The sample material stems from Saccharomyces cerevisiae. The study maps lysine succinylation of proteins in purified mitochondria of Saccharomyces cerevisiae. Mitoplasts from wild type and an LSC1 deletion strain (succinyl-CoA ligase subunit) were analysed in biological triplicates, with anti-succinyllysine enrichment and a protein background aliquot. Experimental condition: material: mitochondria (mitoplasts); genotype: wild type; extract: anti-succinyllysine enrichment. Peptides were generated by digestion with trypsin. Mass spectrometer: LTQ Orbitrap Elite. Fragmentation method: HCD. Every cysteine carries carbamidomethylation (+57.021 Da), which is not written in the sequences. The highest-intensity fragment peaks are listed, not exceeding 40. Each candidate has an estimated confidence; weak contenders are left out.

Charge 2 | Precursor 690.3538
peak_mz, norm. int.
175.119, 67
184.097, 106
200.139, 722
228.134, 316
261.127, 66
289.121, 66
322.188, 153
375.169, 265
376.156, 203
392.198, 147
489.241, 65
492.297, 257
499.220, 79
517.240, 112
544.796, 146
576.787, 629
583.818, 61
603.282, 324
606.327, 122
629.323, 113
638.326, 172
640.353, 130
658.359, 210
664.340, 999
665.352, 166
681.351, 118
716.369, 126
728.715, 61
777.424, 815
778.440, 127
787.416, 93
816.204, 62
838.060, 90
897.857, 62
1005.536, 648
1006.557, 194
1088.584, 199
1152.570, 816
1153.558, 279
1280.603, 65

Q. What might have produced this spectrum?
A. NIM[Oxidation]K[Succinyl]LGDGLFR
Estimated confidence: probable, 90%

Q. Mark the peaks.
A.
175.119,y(1)
200.139,a(2)
228.134,b(2)
261.127,internal-IM[Oxidation]
322.188,y(2)
375.169,b(3)
376.156,internal-M[Oxidation]K[Succinyl]
492.297,y(4)
576.787,y(9)++
603.282,b(4)
664.340,y(6)
681.351,p-H2O++
716.369,b(5)
777.424,y(7)
1005.536,y(8)
1152.570,y(9)